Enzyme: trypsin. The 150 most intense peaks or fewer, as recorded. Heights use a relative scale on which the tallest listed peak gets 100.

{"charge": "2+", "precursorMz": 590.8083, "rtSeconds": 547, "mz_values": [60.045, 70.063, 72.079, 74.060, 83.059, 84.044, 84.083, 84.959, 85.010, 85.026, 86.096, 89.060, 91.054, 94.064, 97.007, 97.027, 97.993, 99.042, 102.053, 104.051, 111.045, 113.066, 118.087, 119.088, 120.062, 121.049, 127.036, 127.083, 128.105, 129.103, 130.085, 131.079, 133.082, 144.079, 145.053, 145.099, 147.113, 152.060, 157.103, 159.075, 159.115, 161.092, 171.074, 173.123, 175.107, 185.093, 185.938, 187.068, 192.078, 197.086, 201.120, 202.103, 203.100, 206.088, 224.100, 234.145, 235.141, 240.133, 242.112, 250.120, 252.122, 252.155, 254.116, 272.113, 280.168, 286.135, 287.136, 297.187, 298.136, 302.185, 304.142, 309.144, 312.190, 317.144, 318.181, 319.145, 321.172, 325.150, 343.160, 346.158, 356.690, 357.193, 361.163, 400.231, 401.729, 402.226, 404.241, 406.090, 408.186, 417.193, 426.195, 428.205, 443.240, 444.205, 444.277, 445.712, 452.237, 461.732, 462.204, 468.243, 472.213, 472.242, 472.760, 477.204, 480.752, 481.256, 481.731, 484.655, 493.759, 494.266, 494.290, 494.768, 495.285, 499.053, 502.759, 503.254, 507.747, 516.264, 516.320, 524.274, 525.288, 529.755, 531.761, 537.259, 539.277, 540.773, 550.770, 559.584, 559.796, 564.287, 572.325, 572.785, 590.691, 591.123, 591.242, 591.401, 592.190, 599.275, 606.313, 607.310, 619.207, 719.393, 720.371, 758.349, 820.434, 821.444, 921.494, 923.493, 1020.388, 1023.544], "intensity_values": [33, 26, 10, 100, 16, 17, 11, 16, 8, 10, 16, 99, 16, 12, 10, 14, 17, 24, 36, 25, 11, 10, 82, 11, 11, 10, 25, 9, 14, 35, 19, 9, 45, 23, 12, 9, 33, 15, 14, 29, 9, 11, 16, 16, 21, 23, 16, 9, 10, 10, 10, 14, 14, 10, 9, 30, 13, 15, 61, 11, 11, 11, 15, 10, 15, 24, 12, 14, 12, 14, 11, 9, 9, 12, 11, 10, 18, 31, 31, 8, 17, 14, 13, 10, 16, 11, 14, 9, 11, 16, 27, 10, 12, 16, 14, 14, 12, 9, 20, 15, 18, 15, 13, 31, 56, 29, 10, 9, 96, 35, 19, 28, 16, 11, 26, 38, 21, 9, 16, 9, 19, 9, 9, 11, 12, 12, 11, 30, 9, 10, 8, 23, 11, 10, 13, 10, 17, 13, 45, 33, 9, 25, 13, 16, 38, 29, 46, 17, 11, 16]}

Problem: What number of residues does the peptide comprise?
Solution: 12 residues in total.

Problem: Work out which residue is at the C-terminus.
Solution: K, that is, lysine.

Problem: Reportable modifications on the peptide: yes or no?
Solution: Negative.

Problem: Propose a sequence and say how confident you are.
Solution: ASTTTISDAVSK (very strong)

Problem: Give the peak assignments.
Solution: 74.060 T immonium, 242.112 b3-H2O, 921.494 y9, 606.313 y6, 820.434 y8, 503.254 y10-NH3++, 129.103 y1-H2O, 147.113 y1, 60.045 S immonium, 343.160 b4-H2O, 234.145 y2, 159.075 b2, 821.444 y8 isotope, 502.759 y10-H2O++, 719.393 y7, 130.085 y1-NH3, 86.096 L/I immonium, 444.205 b5-H2O, 452.237 y9-H2O++, 72.079 V immonium